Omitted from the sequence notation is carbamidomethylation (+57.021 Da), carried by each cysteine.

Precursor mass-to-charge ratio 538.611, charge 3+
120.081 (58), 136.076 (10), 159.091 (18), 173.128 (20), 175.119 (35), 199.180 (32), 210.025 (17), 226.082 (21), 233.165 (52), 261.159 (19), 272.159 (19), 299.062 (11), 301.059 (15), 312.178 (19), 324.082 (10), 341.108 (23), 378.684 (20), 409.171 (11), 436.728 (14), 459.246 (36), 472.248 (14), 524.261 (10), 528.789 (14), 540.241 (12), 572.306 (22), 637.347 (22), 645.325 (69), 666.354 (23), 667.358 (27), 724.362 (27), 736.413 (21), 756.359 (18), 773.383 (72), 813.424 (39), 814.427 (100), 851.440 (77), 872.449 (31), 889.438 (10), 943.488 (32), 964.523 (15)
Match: QNDLSLAVQWFHR
Match confidence: 99%
Modifications: none
Chemical formula: C73H108N22O20
Calculated monoisotopic mass: 1612.8110 Da
Bonds covered: 9 of 12
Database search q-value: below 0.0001
From protein: Stress-induced-phosphoprotein 1 (sti-1, O16259)
Taxon: Caenorhabditis elegans
Order not shown by the fragments: Q1-L4
Ions assigned:
120.081 58 immonium F
136.076 10 unknown
159.091 18 immonium W
173.128 20 unknown
175.119 35 y1
199.180 32 unknown
210.025 17 unknown
226.082 21 b2-17
233.165 52 unknown
261.159 19 unknown
272.159 19 internal-SLA
299.062 11 unknown
301.059 15 unknown
312.178 19 y2
324.082 10 unknown
341.108 23 b3-17
378.684 20 y5-17(2+)
409.171 11 unknown
436.728 14 y6(2+)
459.246 36 y3
472.248 14 y7(2+)
524.261 10 unknown
528.789 14 y8(2+)
540.241 12 b5-18
572.306 22 y9(2+)
637.347 22 unknown
645.325 69 y4
666.354 23 unknown
667.358 27 unknown
724.362 27 b7-18
736.413 21 unknown
756.359 18 y5-17
773.383 72 y5
813.424 39 unknown
814.427 100 unknown
851.440 77 unknown
872.449 31 y6
889.438 10 unknown
943.488 32 y7
964.523 15 unknown

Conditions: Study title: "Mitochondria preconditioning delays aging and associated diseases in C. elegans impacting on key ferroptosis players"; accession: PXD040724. In terms of species, the sample is from Caenorhabditis elegans. Recorded for this sample: material: whole worms; extract: tryptic digest of worm lysate. The digesting enzyme was trypsin. The peptides were measured on Q Exactive.